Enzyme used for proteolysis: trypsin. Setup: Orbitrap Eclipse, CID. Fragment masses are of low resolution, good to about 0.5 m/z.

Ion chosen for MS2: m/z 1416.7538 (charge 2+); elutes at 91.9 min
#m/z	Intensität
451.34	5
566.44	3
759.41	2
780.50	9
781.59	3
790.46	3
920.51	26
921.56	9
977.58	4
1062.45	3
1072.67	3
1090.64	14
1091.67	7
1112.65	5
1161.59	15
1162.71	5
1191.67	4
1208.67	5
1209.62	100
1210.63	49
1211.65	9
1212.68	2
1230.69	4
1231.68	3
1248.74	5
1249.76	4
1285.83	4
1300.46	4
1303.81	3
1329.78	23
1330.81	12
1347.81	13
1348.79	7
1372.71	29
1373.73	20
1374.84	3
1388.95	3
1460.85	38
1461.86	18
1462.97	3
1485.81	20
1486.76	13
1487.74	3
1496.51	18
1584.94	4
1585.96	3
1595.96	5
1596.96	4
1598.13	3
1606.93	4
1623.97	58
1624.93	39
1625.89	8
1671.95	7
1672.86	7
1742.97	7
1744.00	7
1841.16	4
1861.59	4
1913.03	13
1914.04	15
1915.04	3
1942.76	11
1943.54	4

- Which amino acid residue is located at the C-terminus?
  Lysine, symbol K.

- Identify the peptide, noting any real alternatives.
  [TMTpro]-SVNSLDGLASVLYPGC[Carbamidomethyl]DTLDK[TMTpro]
Match probability: 99%

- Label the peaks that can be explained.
  m/z 451.34: y1
m/z 566.44: y2
m/z 780.50: y4
m/z 781.59: y4+i
m/z 920.51: b6
m/z 921.56: b6+i
m/z 977.58: b7
m/z 1072.67: b8-H2O
m/z 1090.64: b8
m/z 1091.67: b8+i
m/z 1112.65: y7
m/z 1161.59: b9
m/z 1162.71: b9+i
m/z 1191.67: y8-H2O
m/z 1209.62: y8
m/z 1210.63: y8+i
m/z 1230.69: b10-H2O
m/z 1248.74: b10
m/z 1249.76: b10+i
m/z 1329.78: b11-H2O
m/z 1330.81: b11-H2O+i
m/z 1347.81: b11
m/z 1348.79: b11+i
m/z 1372.71: y9
m/z 1373.73: y9+i
m/z 1460.85: b12
m/z 1461.86: b12+i
m/z 1485.81: y10
m/z 1486.76: y10+i
m/z 1584.94: y11
m/z 1585.96: y11+i
m/z 1595.96: a13
m/z 1606.93: b13-NH3
m/z 1623.97: b13
m/z 1624.93: b13+i
m/z 1671.95: y12
m/z 1672.86: y12+i
m/z 1742.97: y13
m/z 1744.00: y13+i
m/z 1913.03: y15
m/z 1914.04: y15+i

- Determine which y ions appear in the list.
  y1, y2, y4, y7, y8, y9, y10, y11, y12, y13 and y15.

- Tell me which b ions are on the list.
  b6, b7, b8, b9, b10, b11, b12 and b13.